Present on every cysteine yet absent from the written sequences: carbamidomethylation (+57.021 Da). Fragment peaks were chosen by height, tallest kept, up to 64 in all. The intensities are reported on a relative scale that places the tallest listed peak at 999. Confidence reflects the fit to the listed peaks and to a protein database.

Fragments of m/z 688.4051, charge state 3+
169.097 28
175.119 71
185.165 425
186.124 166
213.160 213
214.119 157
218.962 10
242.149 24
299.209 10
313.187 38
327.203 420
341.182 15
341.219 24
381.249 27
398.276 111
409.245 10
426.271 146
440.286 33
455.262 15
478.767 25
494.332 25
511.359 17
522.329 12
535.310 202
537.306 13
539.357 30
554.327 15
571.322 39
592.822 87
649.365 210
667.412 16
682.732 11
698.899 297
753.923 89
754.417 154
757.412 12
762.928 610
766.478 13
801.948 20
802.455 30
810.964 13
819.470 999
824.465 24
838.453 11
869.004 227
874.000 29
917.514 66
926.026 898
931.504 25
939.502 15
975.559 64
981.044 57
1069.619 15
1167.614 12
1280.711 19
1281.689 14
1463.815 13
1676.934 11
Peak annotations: 175.119 is y_1 +R | 571.322 is y_5 | 478.767 is y_8^2 +TQR | 1069.619 is y_9 +L | 535.310 is y_9^2 | 592.822 is y_10^2 +D | 649.365 is y_11^2 +L | 698.899 is y_12^2 +V | 762.928 is y_13^2 +Q | 819.470 is y_14^2 +L | 869.004 is y_15^2 +V | 926.026 is y_16^2 +N | 975.559 is y_17^2 +V | 213.160 is b_2 +LV | 327.203 is b_3 +N | 426.271 is b_4 +V | 539.357 is b_5 +L | 667.412 is b_6 +Q | 766.478 is b_7 +V | 838.453 is y_7-NH3 | 939.502 is y_8-NH3 | 1167.614 is y_10-NH3 | 753.923 is y_13-H2O^2 | 754.417 is y_13-NH3^2 | 810.964 is y_14-NH3^2 | 917.514 is y_16-NH3^2 | 409.245 is b_4-NH3 | 522.329 is b_5-NH3 | 185.165 is a_2 | 299.209 is a_3 | 398.276 is a_4 | 511.359 is a_5 | 682.732 is precursor-NH3^3 | 169.097 is int PA | 186.124 is int VN-CO | 214.119 is int VN | 242.149 is int LQ | 313.187 is int VNV | 341.219 is int VLQ | 440.286 is int VLQV | 455.262 is int NVLQ
Peptide: LVNVLQVLDLTQRPAVER
Confidence: confident, 99%
Runners-up: n/a
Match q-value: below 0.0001
Neutral mass: 2062.193 Da
Order not shown by the fragments: T11-R13, P14-E17

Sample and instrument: Sample conditions: organism: Synechococcus; treatment: cyanophage infection. Proteolysis: trypsin. Tandem mass spectra were obtained on Q Exactive by means of HCD fragmentation.